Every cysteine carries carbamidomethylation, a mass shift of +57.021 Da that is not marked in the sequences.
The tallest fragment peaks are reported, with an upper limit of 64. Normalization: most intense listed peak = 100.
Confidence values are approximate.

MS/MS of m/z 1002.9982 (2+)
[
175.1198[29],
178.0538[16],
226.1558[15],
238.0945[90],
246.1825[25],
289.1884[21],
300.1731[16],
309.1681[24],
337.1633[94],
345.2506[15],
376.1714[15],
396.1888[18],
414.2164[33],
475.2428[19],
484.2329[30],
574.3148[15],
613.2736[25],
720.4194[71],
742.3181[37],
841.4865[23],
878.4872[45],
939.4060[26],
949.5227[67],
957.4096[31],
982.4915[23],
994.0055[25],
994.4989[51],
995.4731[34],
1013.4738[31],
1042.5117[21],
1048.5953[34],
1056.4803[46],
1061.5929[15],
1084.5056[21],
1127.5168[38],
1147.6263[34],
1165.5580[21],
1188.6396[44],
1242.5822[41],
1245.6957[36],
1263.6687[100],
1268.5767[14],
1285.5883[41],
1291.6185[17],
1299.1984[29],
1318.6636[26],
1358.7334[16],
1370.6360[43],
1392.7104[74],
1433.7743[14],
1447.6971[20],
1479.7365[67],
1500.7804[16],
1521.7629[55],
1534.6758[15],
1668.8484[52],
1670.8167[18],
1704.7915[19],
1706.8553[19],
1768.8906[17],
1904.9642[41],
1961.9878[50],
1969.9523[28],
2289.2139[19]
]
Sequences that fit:
- [+43.0058]-GHVFEESQVAGTPMFVVK: 0.90
PTMs: carbamylation on the N-terminus | Chemical formula: C90H137N23O27S | Theoretical neutral mass: 2003.9775 Da | Share of listed intensity explained: 43% | Bonds covered: 12 of 17 | Protein: Elongation factor 2 (EEF2, P13639) | Position in protein: 768-785
Fragment assignments:
[
175.1198[29] unassigned,
178.0538[16] unassigned,
226.1558[15] unassigned,
238.0945[90] b2,
246.1825[25] y2,
289.1884[21] unassigned,
300.1731[16] unassigned,
309.1681[24] a3,
337.1633[94] b3,
345.2506[15] y3,
376.1714[15] int. PMF,
396.1888[18] unassigned,
414.2164[33] unassigned,
475.2428[19] int. PMFV,
484.2329[30] b4,
574.3148[15] unassigned,
613.2736[25] b5,
720.4194[71] y6,
742.3181[37] b6,
841.4865[23] unassigned,
878.4872[45] y8,
939.4060[26] b8-H2O,
949.5227[67] y9,
957.4096[31] b8,
982.4915[23] unassigned,
994.0055[25] unassigned,
994.4989[51] unassigned,
995.4731[34] unassigned,
1013.4738[31] unassigned,
1042.5117[21] unassigned,
1048.5953[34] y10,
1056.4803[46] b9,
1061.5929[15] unassigned,
1084.5056[21] unassigned,
1127.5168[38] b10,
1147.6263[34] unassigned,
1165.5580[21] unassigned,
1188.6396[44] unassigned,
1242.5822[41] unassigned,
1245.6957[36] unassigned,
1263.6687[100] unassigned,
1268.5767[14] unassigned,
1285.5883[41] b12,
1291.6185[17] unassigned,
1299.1984[29] unassigned,
1318.6636[26] unassigned,
1358.7334[16] unassigned,
1370.6360[43] unassigned,
1392.7104[74] unassigned,
1433.7743[14] unassigned,
1447.6971[20] unassigned,
1479.7365[67] unassigned,
1500.7804[16] unassigned,
1521.7629[55] y14,
1534.6758[15] unassigned,
1668.8484[52] y15,
1670.8167[18] unassigned,
1704.7915[19] unassigned,
1706.8553[19] unassigned,
1768.8906[17] unassigned,
1904.9642[41] y17,
1961.9878[50] unassigned,
1969.9523[28] unassigned,
2289.2139[19] unassigned
]

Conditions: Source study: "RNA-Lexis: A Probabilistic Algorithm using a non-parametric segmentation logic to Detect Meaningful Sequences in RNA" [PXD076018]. The sample was prepared from Homo sapiens. Protease used: trypsin. Analysis was carried out on Orbitrap Exploris 480. Fragments with a clear isotope pattern were recalculated as singly charged ions.